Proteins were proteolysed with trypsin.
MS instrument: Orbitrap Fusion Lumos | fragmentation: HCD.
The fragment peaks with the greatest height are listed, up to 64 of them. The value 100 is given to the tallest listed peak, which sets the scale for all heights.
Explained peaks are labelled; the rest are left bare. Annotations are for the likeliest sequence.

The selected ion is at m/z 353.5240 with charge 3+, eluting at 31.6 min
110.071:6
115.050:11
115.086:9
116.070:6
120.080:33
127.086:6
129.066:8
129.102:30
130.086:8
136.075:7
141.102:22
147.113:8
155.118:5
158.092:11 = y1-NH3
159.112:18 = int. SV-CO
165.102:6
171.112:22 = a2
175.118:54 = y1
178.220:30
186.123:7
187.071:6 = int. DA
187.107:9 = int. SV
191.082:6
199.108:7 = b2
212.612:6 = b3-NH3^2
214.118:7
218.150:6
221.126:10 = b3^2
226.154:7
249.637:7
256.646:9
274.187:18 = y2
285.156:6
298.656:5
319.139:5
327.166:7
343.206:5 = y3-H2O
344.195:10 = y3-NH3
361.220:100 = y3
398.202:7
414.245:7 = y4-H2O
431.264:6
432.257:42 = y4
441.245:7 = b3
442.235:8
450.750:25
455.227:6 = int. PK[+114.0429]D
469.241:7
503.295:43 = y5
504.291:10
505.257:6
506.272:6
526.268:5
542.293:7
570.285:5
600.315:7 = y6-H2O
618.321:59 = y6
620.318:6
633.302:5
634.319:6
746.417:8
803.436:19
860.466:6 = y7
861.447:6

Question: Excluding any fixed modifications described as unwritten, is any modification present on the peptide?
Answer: Affirmative: a diglycine remnant of ubiquitin on K3.

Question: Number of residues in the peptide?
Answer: 9 residues long.

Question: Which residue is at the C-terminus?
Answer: Arginine, i.e. R.

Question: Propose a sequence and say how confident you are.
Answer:
#1 TPK[+114.0429]DAASVR - 99%

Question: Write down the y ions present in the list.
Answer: y1, y2, y3, y4, y5, y6 and y7.

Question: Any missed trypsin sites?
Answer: No missed sites.

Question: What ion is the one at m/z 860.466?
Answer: m/z 860.466, ion y7, the last 7 residues (KDAASVR), charge 1+.

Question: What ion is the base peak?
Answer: m/z 361.220: y3, the last 3 residues (SVR), charge 1+.